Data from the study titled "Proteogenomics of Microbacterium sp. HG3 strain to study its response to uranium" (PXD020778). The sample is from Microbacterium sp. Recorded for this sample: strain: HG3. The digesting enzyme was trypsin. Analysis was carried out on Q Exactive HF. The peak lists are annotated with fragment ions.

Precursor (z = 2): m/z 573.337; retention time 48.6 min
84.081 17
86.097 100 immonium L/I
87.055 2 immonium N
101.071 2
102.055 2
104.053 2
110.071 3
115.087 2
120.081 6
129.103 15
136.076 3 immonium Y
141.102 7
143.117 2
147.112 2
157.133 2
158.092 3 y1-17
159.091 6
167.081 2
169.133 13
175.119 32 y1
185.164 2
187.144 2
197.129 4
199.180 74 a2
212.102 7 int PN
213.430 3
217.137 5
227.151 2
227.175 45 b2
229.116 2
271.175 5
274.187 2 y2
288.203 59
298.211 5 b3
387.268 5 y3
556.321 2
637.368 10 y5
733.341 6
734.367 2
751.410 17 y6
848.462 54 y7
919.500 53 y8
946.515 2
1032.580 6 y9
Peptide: IIAPNSYIVR
Probability correct: 0.99
Mods: none; Molecular formula: C53H88N14O14; Matched intensity: 70%; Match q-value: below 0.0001; Order not shown by the fragments: S6-Y7